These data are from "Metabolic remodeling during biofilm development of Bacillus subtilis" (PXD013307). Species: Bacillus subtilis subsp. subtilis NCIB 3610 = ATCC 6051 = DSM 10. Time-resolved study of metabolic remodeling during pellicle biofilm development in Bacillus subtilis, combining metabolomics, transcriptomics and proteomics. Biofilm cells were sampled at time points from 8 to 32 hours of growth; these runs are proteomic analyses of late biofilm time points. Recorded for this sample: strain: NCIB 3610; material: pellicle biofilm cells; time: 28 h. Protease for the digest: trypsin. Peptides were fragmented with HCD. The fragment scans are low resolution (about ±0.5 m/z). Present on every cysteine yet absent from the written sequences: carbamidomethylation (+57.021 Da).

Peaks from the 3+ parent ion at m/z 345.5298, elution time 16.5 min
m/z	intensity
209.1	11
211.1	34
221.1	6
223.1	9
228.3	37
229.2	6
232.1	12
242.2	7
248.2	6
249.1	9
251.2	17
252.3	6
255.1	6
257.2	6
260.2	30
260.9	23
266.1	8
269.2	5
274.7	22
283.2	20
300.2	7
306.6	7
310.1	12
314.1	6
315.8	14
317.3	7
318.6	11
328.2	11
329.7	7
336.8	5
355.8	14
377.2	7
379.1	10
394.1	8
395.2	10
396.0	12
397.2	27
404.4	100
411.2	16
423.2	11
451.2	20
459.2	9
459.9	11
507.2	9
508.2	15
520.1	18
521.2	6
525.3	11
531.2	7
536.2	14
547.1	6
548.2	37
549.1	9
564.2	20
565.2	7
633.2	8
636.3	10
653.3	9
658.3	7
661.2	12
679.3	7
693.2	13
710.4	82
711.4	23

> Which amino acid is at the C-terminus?
Lysine, symbol K.

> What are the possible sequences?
{"VQPGQQHLK": "secure"}

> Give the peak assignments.
- b2-NH3, 211.1
- b2, 228.3
- y2-H2O, 242.2
- y2, 260.2
- y6++, 355.8
- y3, 397.2
- y7++, 404.4
- y4, 525.3
- y5, 653.3
- y6, 710.4
- y6 13C, 711.4

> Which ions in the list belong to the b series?
b2.

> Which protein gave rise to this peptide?
1-pyrroline-5-carboxylate dehydrogenase 2 (putC, P94391), residues 273 to 281.